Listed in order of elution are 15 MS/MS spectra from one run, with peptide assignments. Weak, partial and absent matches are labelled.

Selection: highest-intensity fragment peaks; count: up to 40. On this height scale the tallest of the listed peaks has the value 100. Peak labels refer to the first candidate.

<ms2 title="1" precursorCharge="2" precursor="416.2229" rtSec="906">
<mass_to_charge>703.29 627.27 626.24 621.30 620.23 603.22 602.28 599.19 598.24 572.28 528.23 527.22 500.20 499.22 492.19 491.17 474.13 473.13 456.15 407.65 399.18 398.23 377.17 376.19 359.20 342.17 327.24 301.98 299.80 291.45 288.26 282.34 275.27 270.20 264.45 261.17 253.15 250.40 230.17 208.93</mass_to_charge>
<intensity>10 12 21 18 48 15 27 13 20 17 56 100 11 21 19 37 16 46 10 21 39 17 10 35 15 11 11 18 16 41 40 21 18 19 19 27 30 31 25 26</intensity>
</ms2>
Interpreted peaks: y2 +NK (261.17); y3 +D (376.19); y4 +P (473.13); y5 +V (572.28); y6 +M (703.29); b3 +KMV (359.20); b3-NH3 (342.17); b4 or y4-NH3 (456.15); y3 isotope (377.17); y4 isotope (474.13)
Candidate: KMVPDNK
Confidence in the match: 0.85
Lower-ranked matches: none found
Calculated monoisotopic mass: 830.4320 Da; From protein: Uncharacterized isomerase YfhB (yfhB, O31570); Protein positions: 176-182; Species: Bacillus subtilis; Precursor neutral mass: 830.431 Da

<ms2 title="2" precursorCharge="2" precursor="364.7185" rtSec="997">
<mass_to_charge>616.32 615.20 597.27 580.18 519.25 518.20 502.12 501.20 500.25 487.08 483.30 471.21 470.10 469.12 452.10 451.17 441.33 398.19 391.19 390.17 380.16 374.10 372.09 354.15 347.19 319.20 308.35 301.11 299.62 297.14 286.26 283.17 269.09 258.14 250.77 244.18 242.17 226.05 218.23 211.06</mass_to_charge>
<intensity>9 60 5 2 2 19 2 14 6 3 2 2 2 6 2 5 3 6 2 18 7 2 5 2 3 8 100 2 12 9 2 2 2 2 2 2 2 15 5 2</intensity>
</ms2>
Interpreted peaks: y2 +AK (218.23); y3 +T (319.20); y4 +A (390.17); y5 +Q (518.20); y6 +P (615.20); y6^2 (308.35); b2 +IP (211.06); y3-H2O (301.11); y4-H2O (372.09); y5-H2O (500.25); y5-NH3 (501.20); y6-H2O (597.27); y4 isotope (391.19); y5-NH3 isotope (502.12); y5 isotope (519.25); y6 isotope (616.32)
Candidate: IPQATAK
Confidence in the match: 0.90
Lower-ranked matches: none found
Calculated monoisotopic mass: 727.4228 Da; From protein: Redox-sensing transcriptional repressor Rex (rex, O05521); Protein positions: 8-14; Species: Bacillus subtilis; Precursor neutral mass: 727.422 Da

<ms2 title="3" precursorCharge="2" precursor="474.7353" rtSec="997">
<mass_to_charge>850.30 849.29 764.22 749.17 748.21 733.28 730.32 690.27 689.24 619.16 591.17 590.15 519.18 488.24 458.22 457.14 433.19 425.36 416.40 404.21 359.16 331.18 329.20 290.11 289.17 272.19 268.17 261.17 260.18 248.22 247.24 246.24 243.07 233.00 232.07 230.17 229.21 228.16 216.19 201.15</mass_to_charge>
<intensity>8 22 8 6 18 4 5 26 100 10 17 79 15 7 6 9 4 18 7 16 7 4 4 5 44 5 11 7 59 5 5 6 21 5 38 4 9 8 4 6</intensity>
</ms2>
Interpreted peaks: none
Candidate: unknown
Precursor neutral mass: 947.456 Da

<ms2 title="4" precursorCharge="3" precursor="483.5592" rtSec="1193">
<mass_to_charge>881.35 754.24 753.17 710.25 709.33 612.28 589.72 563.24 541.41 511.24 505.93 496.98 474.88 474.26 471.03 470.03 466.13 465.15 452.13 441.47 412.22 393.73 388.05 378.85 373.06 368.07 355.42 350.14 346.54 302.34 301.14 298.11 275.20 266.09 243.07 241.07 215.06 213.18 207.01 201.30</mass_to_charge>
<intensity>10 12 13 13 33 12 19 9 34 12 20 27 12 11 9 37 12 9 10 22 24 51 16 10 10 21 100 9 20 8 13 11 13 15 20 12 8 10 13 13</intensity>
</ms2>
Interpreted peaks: none
Candidate: unidentified
Precursor neutral mass: 1447.656 Da

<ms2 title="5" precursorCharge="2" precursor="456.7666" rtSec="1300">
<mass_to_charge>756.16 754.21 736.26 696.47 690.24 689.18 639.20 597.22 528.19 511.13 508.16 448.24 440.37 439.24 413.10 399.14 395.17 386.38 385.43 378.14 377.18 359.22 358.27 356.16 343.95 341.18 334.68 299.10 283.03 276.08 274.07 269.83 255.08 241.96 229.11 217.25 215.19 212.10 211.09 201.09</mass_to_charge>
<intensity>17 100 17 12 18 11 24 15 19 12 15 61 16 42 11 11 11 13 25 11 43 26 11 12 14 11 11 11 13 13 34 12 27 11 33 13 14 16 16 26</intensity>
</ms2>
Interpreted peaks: y6 (756.16); b3 +RLE (399.14); b4 +E (528.19); y2-NH3 (255.08); b4-NH3 (511.13)
Candidate: RLEEIPR
Confidence in the match: 0.35
Lower-ranked matches: none found
Precursor neutral mass: 911.519 Da

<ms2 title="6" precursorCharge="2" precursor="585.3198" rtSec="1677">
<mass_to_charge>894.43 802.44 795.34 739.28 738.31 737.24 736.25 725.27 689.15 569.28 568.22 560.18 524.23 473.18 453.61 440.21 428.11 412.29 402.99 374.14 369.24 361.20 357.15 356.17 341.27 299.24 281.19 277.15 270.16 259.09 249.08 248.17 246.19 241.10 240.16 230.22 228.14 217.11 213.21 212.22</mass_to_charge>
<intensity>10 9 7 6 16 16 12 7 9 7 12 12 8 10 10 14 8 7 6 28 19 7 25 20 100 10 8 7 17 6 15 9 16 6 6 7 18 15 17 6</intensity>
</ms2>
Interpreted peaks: none
Candidate: no confident match
Precursor neutral mass: 1168.625 Da

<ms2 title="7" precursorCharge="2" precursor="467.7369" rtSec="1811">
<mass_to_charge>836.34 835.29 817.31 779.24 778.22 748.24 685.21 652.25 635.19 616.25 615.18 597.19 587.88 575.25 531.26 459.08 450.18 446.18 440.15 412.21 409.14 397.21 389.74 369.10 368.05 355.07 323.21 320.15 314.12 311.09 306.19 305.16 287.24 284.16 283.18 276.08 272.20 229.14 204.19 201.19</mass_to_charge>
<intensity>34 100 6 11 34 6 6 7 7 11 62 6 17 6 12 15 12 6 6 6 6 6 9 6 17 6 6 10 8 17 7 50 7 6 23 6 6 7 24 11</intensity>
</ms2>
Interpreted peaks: y2 +GK (204.19); y3 +T (305.16); y5 +FY (615.18); y6 +Y (778.22); y6^2 (389.74); y7 +G (835.29); b3 +VGY (320.15); y3-H2O (287.24); y4-H2O (450.18); y5-H2O (597.19); y7-H2O (817.31); y5 isotope (616.25); y6 isotope (779.24); y7 isotope (836.34)
Candidate: VGYFYTGK
Confidence in the match: 0.80
Lower-ranked matches: none found
Precursor neutral mass: 933.459 Da

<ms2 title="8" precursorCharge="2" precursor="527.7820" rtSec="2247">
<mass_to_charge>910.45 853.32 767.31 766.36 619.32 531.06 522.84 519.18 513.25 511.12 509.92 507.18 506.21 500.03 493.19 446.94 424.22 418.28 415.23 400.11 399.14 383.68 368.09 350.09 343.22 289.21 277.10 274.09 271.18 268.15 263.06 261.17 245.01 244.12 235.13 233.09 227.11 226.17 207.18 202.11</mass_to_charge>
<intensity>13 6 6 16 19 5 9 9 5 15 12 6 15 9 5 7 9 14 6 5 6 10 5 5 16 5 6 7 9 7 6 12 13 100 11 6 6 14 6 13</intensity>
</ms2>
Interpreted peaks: none
Candidate: none found
Precursor neutral mass: 1053.549 Da

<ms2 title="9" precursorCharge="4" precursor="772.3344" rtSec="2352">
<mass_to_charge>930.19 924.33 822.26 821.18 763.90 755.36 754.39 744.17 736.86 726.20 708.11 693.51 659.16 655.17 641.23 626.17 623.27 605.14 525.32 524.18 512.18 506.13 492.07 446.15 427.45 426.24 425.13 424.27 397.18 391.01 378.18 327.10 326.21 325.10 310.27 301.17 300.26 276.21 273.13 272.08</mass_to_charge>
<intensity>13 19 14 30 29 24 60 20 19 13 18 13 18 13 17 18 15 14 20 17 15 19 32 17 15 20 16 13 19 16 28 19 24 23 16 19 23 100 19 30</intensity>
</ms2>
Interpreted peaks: y2 +TR (276.21); y3 +D (391.01); y4 +D (506.13); y5 +V (605.14); y7 +SE (821.18); b2 +LW (300.26); a2 (272.08); y7 isotope (822.26)
Candidate: LWEQSGHWDHYRDNMYFSEVDDTR
Confidence in the match: 0.90
Lower-ranked matches: none found
Calculated monoisotopic mass: 3085.3049 Da; From protein: Threonine--tRNA ligase 2 (thrZ, P18256); Protein positions: 305-328; Species: Bacillus subtilis; Precursor neutral mass: 3085.308 Da

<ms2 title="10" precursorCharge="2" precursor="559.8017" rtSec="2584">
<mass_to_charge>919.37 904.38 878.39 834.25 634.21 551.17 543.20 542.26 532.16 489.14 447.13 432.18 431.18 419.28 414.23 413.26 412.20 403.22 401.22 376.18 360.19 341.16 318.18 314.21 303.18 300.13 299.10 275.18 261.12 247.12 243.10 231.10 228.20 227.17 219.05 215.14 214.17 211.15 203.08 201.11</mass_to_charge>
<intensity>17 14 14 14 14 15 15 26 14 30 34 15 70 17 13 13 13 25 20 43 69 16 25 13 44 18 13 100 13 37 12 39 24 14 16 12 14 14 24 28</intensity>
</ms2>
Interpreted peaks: none
Candidate: no peptide assigned
Precursor neutral mass: 1117.589 Da

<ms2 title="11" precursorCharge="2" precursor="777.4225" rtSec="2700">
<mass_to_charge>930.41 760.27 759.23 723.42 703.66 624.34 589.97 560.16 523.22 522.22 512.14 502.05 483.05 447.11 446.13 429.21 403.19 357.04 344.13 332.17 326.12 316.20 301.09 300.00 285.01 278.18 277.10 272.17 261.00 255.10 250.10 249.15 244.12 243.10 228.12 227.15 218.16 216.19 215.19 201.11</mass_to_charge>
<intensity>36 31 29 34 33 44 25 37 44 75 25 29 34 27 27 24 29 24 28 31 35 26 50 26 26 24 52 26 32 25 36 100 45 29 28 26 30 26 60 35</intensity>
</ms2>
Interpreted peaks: none
Candidate: unassigned
Precursor neutral mass: 1552.830 Da

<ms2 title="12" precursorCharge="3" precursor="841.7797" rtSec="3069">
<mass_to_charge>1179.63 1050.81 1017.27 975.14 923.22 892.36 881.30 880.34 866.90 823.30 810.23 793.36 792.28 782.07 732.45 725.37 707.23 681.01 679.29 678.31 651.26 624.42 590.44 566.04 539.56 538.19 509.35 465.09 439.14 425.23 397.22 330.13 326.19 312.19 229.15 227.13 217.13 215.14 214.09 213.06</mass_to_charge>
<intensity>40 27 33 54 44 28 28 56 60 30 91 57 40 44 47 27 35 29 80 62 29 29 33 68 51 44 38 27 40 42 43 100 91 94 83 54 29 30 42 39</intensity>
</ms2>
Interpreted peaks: none
Candidate: unknown
Precursor neutral mass: 2522.317 Da

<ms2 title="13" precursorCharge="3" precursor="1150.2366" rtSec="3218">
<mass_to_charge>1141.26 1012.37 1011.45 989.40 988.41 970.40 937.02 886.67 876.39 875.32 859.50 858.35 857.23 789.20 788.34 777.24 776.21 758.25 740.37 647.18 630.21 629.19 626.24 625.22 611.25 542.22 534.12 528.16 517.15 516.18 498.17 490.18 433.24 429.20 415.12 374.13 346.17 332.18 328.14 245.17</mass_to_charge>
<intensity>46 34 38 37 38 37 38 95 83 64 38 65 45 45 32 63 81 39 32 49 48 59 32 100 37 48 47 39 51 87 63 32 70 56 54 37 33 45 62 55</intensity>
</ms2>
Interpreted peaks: none
Candidate: no confident match
Precursor neutral mass: 3447.688 Da

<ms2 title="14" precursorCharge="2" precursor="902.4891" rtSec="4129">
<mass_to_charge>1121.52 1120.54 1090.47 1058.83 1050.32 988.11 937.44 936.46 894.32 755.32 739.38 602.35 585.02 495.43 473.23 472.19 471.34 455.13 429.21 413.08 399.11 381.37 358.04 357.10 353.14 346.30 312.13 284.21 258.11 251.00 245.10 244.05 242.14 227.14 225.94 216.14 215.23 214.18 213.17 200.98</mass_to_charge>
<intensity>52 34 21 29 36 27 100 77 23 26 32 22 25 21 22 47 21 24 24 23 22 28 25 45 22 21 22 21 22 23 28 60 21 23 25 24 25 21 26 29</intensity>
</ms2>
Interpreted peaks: y8 (936.46); y10 +AI (1120.54); b2 +NE (244.05); b3 +I (357.10); b4 +D (472.19); b7 +IVA (755.32); b2-H2O (225.94); b4-NH3 (455.13)
Candidate: NEIDIVAIPIFFAEGR
Confidence in the match: 0.90
Lower-ranked matches: none found
Calculated monoisotopic mass: 1802.9567 Da; From protein: Minor teichoic acid biosynthesis protein GgaB (ggaB, P46918); Protein positions: 120-135; Species: Bacillus subtilis; Precursor neutral mass: 1802.964 Da

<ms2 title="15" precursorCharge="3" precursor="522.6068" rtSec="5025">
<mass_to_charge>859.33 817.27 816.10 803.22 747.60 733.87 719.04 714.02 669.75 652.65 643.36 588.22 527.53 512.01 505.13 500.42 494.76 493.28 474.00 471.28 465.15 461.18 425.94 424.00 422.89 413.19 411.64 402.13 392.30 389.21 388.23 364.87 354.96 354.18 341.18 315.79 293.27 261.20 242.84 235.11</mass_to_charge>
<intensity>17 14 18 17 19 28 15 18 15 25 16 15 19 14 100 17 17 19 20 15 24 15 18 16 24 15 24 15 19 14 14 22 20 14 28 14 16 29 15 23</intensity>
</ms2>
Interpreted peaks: none
Candidate: unidentified
Precursor neutral mass: 1564.799 Da

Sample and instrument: This one is from Bacillus subtilis subsp. subtilis NCIB 3610 = ATCC 6051 = DSM 10. The sample: strain: NCIB 3610; material: pellicle biofilm cells; time: 32 h. The peptides result from digestion with trypsin. The data were collected using HCD fragmentation. Fragment tolerance: 0.5 m/z.